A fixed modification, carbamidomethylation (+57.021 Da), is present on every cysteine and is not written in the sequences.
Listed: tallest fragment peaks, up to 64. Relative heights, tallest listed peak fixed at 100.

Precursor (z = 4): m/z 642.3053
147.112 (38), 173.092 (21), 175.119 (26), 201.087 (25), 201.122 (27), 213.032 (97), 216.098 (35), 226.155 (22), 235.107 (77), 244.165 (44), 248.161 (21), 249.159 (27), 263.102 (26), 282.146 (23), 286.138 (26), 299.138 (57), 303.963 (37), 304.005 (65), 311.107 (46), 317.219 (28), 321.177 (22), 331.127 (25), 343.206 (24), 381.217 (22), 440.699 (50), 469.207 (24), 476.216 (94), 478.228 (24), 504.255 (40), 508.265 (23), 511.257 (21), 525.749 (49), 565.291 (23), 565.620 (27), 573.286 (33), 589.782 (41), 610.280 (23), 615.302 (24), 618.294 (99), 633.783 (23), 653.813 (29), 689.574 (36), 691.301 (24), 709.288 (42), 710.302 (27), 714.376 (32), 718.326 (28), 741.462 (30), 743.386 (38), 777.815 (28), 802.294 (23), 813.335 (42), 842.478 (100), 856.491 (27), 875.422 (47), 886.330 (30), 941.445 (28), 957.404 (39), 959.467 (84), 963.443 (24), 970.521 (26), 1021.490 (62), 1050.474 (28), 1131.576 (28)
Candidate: RDVHENEAVQGAETADTGLAEEPK
Certainty: 0.99
PTMs: none
Elemental formula: C105H168N32O43
Precursor error: -0.9 ppm
Bonds covered: 13 of 23
Neutral mass: 2565.192 Da
Stretches of unproven order: R1-H4, E5-E7, T14-A15, D16-T17, G18-L19, A20-E22
What each peak is:
147.112 38 y1
173.092 21 ?
175.119 26 ?
201.087 25 ?
201.122 27 ?
213.032 97 ?
216.098 35 ?
226.155 22 y2-H2O
235.107 77 ?
244.165 44 y2
248.161 21 ?
249.159 27 ?
263.102 26 ?
282.146 23 ?
286.138 26 ?
299.138 57 ?
303.963 37 ?
304.005 65 ?
311.107 46 ?
317.219 28 ?
321.177 22 ?
331.127 25 ?
343.206 24 a3
381.217 22 ?
440.699 50 b7 2+
469.207 24 ?
476.216 94 b8 2+
478.228 24 ?
504.255 40 ?
508.265 23 b4
511.257 21 ?
525.749 49 b9 2+
565.291 23 ?
565.620 27 ?
573.286 33 y5
589.782 41 b10 2+
610.280 23 ?
615.302 24 ?
618.294 99 b11 2+
633.783 23 ?
653.813 29 b12 2+
689.574 36 ?
691.301 24 ?
709.288 42 ?
710.302 27 ?
714.376 32 ?
718.326 28 b13 2+
741.462 30 ?
743.386 38 y7
777.815 28 ?
802.294 23 ?
813.335 42 ?
842.478 100 ?
856.491 27 ?
875.422 47 ?
886.330 30 ?
941.445 28 y9-H2O
957.404 39 ?
959.467 84 y9
963.443 24 ?
970.521 26 ?
1021.490 62 ?
1050.474 28 ?
1131.576 28 ?

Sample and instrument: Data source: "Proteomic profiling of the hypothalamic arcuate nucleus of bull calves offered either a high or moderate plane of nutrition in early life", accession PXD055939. The origin of the sample is Bos taurus. Sample details: material: hypothalamic arcuate nucleus. The protease used was trypsin. Mass spectrometer Q Exactive HF, fragmentation HCD.